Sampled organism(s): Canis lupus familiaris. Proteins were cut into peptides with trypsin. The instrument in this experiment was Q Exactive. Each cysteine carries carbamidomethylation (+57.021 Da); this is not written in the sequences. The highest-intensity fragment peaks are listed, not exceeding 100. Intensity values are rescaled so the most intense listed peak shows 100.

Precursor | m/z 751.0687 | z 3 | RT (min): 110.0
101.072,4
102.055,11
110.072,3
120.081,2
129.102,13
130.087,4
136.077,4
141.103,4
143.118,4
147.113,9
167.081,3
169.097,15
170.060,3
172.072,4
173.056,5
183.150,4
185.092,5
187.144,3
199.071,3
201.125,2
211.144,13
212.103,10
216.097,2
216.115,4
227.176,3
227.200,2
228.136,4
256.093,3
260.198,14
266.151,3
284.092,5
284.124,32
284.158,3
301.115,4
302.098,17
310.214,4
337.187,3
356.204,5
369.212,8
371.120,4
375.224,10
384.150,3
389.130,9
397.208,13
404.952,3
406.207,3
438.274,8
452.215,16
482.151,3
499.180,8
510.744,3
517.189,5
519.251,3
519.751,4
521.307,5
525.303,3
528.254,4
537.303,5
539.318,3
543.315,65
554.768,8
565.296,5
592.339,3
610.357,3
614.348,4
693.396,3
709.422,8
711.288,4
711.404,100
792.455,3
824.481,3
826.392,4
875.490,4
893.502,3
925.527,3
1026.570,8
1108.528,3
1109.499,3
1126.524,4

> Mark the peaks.
147.113: y1 +K, 260.198: y2 +L, 375.224: y3 +D, 543.315: y5 +PA, 614.348: y6 +A, 711.404: y7 +P, 356.204: y7^2, 824.481: y8 +I, 925.527: y9 +T, 1026.570: y10 +T, 173.056: b2 +N[+0.9840]G, 302.098: b3 +E, 389.130: b4 +S, 517.189: b5 +Q, 826.392: b8 +PLV, 1126.524: b11 +QTA, 129.102: y1-H2O, 130.087: y1-NH3, 525.303: y5-H2O, 693.396: y7-H2O, 284.092: b3-H2O, 371.120: b4-H2O, 499.180: b5-H2O, 1108.528: b11-H2O, 1109.499: b11-NH3, 141.103: internal PA-CO, 169.097: internal PA, 183.150: internal PL-CO, 201.125: internal VT, 211.144: internal PL, 216.097: internal SQ, 228.136: internal VQ, 266.151: internal PAP, 284.124: internal PAD, 310.214: internal PLV, 337.187: internal PAPA, 397.208: internal PADL, 438.274: internal QPLV, 452.215: internal PAPAD, 539.318: internal PLVQT, 565.296: internal PAPADL, 610.357: internal PLVQTA, 101.072: Imm-Q, 102.055: Imm-E

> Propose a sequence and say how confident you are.
N[+0.9840]GESQPLVQTAVTTIPAPADLK [98%]

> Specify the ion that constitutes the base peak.
m/z 711.404 is due to y7, that is, the last 7 residues (PAPADLK), charge 1+.

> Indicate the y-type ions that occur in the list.
y1, y2, y3, y5, y6, y7, y8, y9 and y10.

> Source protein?
Fibronectin (FN1, Q28275), residues 1657 to 1678.